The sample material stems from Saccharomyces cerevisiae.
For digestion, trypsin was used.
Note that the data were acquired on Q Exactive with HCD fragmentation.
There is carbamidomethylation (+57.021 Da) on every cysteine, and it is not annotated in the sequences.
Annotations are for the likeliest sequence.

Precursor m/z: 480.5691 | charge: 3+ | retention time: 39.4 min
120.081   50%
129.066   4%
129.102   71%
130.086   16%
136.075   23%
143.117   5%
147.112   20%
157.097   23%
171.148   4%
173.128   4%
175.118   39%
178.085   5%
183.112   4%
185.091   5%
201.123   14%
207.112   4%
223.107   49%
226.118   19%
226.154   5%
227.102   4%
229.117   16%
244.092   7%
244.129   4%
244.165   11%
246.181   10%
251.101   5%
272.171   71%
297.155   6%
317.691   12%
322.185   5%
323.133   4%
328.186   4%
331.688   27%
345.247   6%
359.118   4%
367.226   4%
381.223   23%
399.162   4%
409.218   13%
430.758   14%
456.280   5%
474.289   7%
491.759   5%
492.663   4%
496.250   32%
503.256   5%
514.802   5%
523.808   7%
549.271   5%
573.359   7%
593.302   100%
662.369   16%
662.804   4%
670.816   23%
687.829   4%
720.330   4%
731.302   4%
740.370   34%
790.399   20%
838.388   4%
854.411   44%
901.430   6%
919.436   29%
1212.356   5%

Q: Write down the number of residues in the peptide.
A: Its length is 13 residues.

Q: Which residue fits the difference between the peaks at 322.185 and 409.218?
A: It works out to 87.033, which fits serine (S) (residue mass 87.032).

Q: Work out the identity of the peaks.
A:
F immonium	120.081
int. GA	129.066
a2+	129.102
b2+	157.097
y1+	175.118
int. PS	185.091
int. GAD	244.092
int. DK	244.129
y5++	297.155
y2+	322.185
int. GADD	359.118
y3+	409.218
y8++	491.759
y4+	496.250
y9++	549.271
y5+	593.302
y12++	670.816
y6+	740.370
y7+	854.411

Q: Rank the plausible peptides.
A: {"VGADDKNFPSSFR": "99%"}

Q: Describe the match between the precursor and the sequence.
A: The theoretical value, m/z 480.5686, yields a relative error of +1.0 ppm.